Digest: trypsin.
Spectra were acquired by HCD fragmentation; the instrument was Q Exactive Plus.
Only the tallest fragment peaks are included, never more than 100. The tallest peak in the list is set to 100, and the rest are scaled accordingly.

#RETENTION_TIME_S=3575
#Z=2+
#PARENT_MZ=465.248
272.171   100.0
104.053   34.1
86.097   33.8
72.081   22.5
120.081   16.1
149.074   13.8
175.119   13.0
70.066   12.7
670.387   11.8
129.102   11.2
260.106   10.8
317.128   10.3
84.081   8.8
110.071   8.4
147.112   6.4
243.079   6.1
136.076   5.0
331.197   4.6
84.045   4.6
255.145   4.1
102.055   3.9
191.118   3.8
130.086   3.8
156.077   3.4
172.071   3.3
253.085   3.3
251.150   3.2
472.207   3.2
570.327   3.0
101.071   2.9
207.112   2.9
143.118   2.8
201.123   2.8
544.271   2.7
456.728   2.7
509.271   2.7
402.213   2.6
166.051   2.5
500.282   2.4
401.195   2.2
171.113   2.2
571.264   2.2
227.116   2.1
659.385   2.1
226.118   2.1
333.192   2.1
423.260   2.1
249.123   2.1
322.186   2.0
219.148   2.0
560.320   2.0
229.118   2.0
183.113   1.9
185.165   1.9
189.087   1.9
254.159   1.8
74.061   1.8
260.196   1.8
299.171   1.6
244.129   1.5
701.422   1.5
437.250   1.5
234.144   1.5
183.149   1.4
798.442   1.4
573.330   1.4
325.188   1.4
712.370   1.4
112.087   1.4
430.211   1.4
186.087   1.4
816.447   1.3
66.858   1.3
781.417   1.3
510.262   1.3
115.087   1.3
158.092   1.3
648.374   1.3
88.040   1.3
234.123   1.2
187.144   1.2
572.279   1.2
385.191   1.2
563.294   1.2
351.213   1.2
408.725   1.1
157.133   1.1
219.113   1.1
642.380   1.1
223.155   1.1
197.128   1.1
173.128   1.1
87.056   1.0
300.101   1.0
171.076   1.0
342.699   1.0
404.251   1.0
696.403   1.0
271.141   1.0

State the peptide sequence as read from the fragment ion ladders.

The precursor is at m/z 465.248, its charge is 2+, and its neutral mass is 928.481 Da.

The y ions, taken from the C-terminus, build up from water plus a proton (19.018):
y1 175.119: +156.101 = R
y2 272.171: +97.052 = P
y4 500.282: +228.111 = a gap that may be D + L/I, or E + V, or M + P (this step gives no order)
y6 670.387: +170.105 = a gap that may be A + V, or G + L/I (this step gives no order)
y7 798.442: +128.055 = Q
From the final y ion to the full peptide (MH+): 131.05 = M

From the N-terminus, the b series, with one proton (1.007) as its origin:
b2 260.106: +259.099 = a gap that may be C(+57.02) + V, or M + Q (this step gives no order)
b3 317.128: +57.022 = G
b4 430.211: +113.083 = L/I

Result: MQGL(228.111 Da)PR, incomplete where a mass is shown. Read L as L or I.

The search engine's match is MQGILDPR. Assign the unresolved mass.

LD accounts for the 228.111 gap (calc. 228.111).
The whole peptide comes to 928.480 Da, against 928.481 measured.

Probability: 0.98
Matched peaks:
272.171 y2
104.053 Imm-M
86.097 Imm-L/I
175.119 y1
70.066 Imm-P
670.387 y6
260.106 b2
317.128 b3
243.079 b2-NH3
84.045 Imm-Q-NH3
255.145 y2-NH3
101.071 Imm-Q
143.118 int. GI-CO
201.123 int. LD-CO
402.213 a4
500.282 y4
171.113 int. GI
229.118 int. LD
254.159 y2-H2O
299.171 int. QGI
798.442 y7
112.087 Imm-R-NH3
430.211 b4
186.087 int. QG
781.417 y7-NH3
158.092 y1-NH3
88.040 Imm-D
300.101 b3-NH3